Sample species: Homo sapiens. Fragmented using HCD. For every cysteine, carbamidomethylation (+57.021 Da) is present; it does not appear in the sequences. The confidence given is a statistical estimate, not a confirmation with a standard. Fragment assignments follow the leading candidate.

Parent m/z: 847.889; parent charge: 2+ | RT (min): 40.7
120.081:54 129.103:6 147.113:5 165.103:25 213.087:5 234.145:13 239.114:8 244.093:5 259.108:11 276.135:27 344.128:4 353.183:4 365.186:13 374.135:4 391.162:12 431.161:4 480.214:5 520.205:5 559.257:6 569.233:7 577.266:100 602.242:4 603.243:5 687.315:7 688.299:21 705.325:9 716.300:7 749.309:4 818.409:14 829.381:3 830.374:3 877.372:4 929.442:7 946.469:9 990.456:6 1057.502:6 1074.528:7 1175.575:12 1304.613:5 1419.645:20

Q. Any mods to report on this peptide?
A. None.

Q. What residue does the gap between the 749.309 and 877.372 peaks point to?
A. Subtraction gives 128.063, which matches the residue mass of glutamine (Q) (128.059).

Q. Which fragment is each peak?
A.
ion	m/z
y1 +K	147.113
y2 +S	234.145
y3 +M	365.186
y4 +D	480.214
y5 +P	577.266
y6 +Q	705.325
y7 +L	818.409
y8 +Q	946.469
y9 +Q	1074.528
y10 +T	1175.575
y11 +E	1304.613
y12 +D	1419.645
b2 +FQ	276.135
b3 +D	391.162
b4 +E	520.205
b6 +TQ	749.309
b7 +Q	877.372
b8 +L	990.456
y1-H2O	129.103
y5-H2O	559.257
y6-H2O	687.315
y6-NH3	688.299
y8-NH3	929.442
y9-NH3	1057.502
b2-NH3	259.108
b3-NH3	374.135
b5-H2O	603.243
internal PD	213.087
internal QD	244.093
internal PDM	344.128
internal PDMS	431.161
immonium F	120.081

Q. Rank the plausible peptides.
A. FQDETQQLQPDMSK, 99%

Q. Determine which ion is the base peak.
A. At m/z 577.266: y5, corresponding to the last 5 residues (PDMSK), charge 1+.